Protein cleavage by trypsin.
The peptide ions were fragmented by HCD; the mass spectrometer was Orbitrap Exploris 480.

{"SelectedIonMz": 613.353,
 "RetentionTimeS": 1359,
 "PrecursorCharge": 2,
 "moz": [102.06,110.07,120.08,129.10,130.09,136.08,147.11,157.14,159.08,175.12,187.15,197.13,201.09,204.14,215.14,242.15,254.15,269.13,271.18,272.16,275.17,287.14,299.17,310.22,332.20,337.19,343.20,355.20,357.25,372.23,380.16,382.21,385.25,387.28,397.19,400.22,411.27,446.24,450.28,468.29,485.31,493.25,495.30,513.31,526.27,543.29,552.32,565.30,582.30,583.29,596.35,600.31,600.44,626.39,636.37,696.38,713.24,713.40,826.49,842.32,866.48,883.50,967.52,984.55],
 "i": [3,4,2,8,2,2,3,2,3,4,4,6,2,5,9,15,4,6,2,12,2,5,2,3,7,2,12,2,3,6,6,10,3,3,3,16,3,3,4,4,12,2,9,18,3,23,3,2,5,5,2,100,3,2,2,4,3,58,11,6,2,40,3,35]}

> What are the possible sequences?
1. GAITGLIGPNGAGK, probability 98%

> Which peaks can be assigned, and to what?
129.10 = y1-18, 130.09 = y1-17, 147.11 = y1, 159.08 = TG internal, 187.15 = IT-28 internal, 197.13 = IT-18 internal, 204.14 = y2, 215.14 = IT internal, 242.15 = b3, 254.15 = ITG-18 internal, 269.13 = GPN internal, 272.16 = ITG internal, 275.17 = y3, 332.20 = y4, 343.20 = b4, 372.23 = a5, 382.21 = b5-18, 385.25 = ITGL internal, 397.19 = PNGAG internal, 400.22 = b5, 446.24 = y5, 485.31 = a6, 495.30 = b6-18, 513.31 = b6, 526.27 = y6-17, 543.29 = y6, 600.31 = y7, 626.39 = b7, 713.40 = y8, 866.48 = y10-17, 883.50 = y10, 967.52 = y11-17, 984.55 = y11

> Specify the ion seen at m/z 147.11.
The ion y1 accounts for m/z 147.11: the last residue (K), charge 1+.

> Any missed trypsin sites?
No site was missed.

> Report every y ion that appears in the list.
y1, y2, y3, y4, y5, y6, y7, y8, y10 and y11.

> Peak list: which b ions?
b3, b4, b5, b6 and b7.